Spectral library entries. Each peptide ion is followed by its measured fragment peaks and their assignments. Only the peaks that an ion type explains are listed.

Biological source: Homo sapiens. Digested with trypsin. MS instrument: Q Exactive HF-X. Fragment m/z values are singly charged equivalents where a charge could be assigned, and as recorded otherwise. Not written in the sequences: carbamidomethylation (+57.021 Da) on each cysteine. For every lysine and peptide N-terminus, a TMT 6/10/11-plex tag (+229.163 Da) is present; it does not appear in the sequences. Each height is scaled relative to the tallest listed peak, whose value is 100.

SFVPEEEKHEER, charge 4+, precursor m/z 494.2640
(102.06,12) = immonium E
(110.07,22) = immonium H
(112.09,4) = immonium R-NH3
(120.08,8) = immonium F
(158.09,4) = y1-NH3
(175.12,29) = y1
(199.11,8) = int(PE-CO)
(227.10,7) = int(PE)
(230.17,66) = whole tag
(289.21,9) = a1
(304.16,18) = y2
(317.20,54) = b1
(433.21,3) = y3
(436.28,35) = a2
(446.26,7) = b2-H2O
(464.27,100) = b2
(487.31,4) = int(EK)
(535.35,14) = a3
(563.34,32) = b3
(570.27,10) = y4
(1056.57,11) = y6
(1185.61,25) = y7
(1296.64,11) = y8-H2O
(1314.65,24) = y8
Est. probability: 99%

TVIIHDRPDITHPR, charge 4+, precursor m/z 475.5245
(110.07,98) = immonium H
(112.09,9) = immonium R-NH3
(157.11,5) = y1-H2O
(158.09,10) = y1-NH3
(175.12,45) = y1
(230.17,63) = whole tag
(251.15,5) = int(IH)
(253.09,8) = int(HD)
(255.15,25) = y2-NH3
(272.17,39) = y2
(303.22,6) = a1
(331.22,46) = b1
(402.29,19) = a2
(409.23,9) = y3
(412.28,9) = b2-H2O
(430.29,100) = b2
(484.22,6) = int(DRPD)
(510.28,12) = y4
(515.38,10) = a3
(543.37,59) = b3
(623.37,22) = y5
(656.46,13) = b4
(835.45,15) = y7
(991.55,25) = y8
(1047.62,5) = b7-NH3
(1106.57,22) = y9
(1226.61,9) = y10-NH3
(1243.63,15) = y10
(1259.71,5) = b9-NH3
Est. probability: 99%

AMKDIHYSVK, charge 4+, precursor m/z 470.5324
(110.07,37) = immonium H
(136.08,19) = immonium Y
(223.16,1) = int(IH-CO)
(230.17,12) = whole tag
(251.15,3) = int(IH)
(273.14,2) = int(HY-CO)
(301.13,2) = int(HY)
(301.21,2) = b1
(376.28,15) = y1
(431.75,2) = y5 2+
(432.25,1) = b2
(475.35,8) = y2
(562.38,19) = y3
(725.44,10) = y4
(789.51,3) = b3
(904.53,100) = b4
(989.62,4) = a5
(1017.62,23) = b5
(1126.68,10) = a6
(1154.68,7) = b6
Est. probability: 99%

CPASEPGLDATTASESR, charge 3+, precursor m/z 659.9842
(102.06,17) = immonium E
(112.09,6) = immonium R-NH3
(155.08,53) = int(PG)
(158.09,10) = y1-NH3
(159.08,5) = int(AS)
(173.09,5) = int(AT)
(175.12,38) = y1
(199.07,8) = int(SE-H2O)
(217.08,7) = int(SE)
(229.12,5) = int(LD)
(230.17,49) = whole tag
(238.12,5) = int(PAS-H2O)
(245.13,10) = y2-NH3
(256.13,7) = int(PAS)
(262.15,39) = y2
(268.17,17) = int(PGL)
(362.21,20) = a1
(371.16,6) = int(SEPG)
(383.19,56) = int(PGLD)
(390.20,87) = b1
(454.23,6) = int(PGLDA)
(478.23,18) = y4
(487.25,5) = b2
(530.30,8) = a3
(549.26,26) = y5
(558.29,37) = b3
(617.33,9) = a4
(627.31,28) = b4-H2O
(645.32,46) = b4
(650.31,36) = y6
(746.37,36) = a5
(751.36,40) = y7
(756.36,22) = b5-H2O
(774.37,100) = b5
(804.39,8) = y8-H2O
(822.40,42) = y8
(910.43,9) = b7-H2O
(919.41,9) = y9-H2O
(928.44,33) = b7
(937.43,47) = y9
(1050.51,6) = y10
(1107.53,17) = y11
(1204.58,12) = y12
Est. probability: 99%